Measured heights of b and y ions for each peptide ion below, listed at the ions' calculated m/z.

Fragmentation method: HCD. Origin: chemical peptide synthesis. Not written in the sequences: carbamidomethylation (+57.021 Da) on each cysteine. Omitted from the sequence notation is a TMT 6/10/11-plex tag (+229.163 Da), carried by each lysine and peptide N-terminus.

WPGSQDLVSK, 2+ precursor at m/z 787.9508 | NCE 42
376.28 [47] y(1)
416.25 [100] b(1)
463.31 [99] y(2)
513.30 [2] b(2)
562.38 [40] y(3)
657.36 [4] b(4)
675.46 [40] y(4)
785.41 [3] b(5)
790.49 [14] y(5)
900.44 [24] b(6)
918.55 [4] y(6)
1005.58 [5] y(7)
1013.53 [6] b(7)
1062.60 [7] y(8)
1112.59 [2] b(8)
1159.65 [23] y(9)

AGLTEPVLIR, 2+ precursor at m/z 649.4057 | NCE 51
175.12 [100] y(1)
288.20 [18] y(2)
301.21 [43] b(1)
358.23 [73] b(2)
401.29 [9] y(3)
471.31 [69] b(3)
500.36 [3] y(4)
572.36 [55] b(4)
597.41 [32] y(5)
701.40 [80] b(5)
726.45 [2] y(6)
798.46 [15] b(6)
827.50 [2] y(7)
897.52 [2] b(7)

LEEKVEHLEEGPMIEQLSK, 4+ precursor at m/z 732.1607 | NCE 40
232.16 [2] y(2)(2+)
343.25 [6] b(1)
376.28 [35] y(1)
441.93 [28] b(7)(3+)
463.31 [100] y(2)
472.30 [5] b(2)
479.62 [7] b(8)(3+)
479.80 [9] b(4)(2+)
522.64 [17] b(9)(3+)
529.34 [11] b(5)(2+)
565.65 [6] b(10)(3+)
576.39 [40] y(3)
584.66 [30] b(11)(3+)
593.86 [66] b(6)(2+)
601.34 [4] b(3)
617.01 [28] b(12)(3+)
662.39 [70] b(7)(2+)
704.45 [17] y(4)
718.93 [21] b(8)(2+)
783.45 [22] b(9)(2+)
833.49 [15] y(5)
847.97 [13] b(10)(2+)
876.48 [25] b(11)(2+)
925.01 [7] b(12)(2+)
946.58 [3] y(6)
958.60 [3] b(4)
990.53 [4] b(13)(2+)
1057.67 [2] b(5)
1186.71 [4] b(6)
1323.77 [1] b(7)

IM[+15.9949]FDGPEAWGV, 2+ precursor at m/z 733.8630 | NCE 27
175.11 [4] y(2)
343.25 [3] b(1)
361.19 [24] y(3)
432.22 [3] y(4)
490.29 [4] b(2)
637.36 [5] b(3)
658.32 [4] y(6)
715.34 [2] y(7)
752.39 [15] b(4)
809.41 [25] b(5)
1035.50 [24] b(7)
1106.54 [100] b(8)
1292.62 [3] b(9)